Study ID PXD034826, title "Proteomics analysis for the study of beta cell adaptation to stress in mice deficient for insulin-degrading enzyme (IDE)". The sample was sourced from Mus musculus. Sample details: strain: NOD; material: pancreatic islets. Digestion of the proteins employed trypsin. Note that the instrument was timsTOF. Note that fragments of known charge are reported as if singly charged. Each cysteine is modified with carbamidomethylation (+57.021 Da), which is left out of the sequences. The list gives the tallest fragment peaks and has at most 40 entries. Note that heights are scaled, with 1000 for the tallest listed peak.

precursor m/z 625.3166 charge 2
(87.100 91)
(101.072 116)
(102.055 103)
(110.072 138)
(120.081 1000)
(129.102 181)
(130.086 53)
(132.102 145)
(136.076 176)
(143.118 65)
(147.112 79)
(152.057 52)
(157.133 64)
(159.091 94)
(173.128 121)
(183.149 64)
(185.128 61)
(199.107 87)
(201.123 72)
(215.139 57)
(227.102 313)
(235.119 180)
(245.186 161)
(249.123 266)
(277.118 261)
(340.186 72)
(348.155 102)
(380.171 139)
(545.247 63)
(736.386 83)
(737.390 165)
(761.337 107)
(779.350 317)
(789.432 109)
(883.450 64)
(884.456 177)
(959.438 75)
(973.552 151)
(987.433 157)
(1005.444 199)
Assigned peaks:
| m/z | ion |
|---|---|
| 132.102 | y1 +L |
| 245.186 | y2 +L |
| 235.119 | b2 +HP |
| 545.247 | b4 +YF |
| 779.350 | b6 +YA |
| 1005.444 | b8 +PE |
| 380.171 | b3-H2O |
| 761.337 | b6-H2O |
| 987.433 | b8-H2O |
| 199.107 | PE-CO internal |
| 227.102 | PE internal |
| 340.186 | PEL internal |
| 102.055 | imm E |
| 110.072 | imm H |
| 120.081 | imm F |
| 136.076 | imm Y |
Peptide matches:
  HPYFYAPELL [0.99]
Mods: none
Elemental formula: C63H84N12O15
Bonds covered: 5 of 9
Precursor neutral mass: 1248.619 Da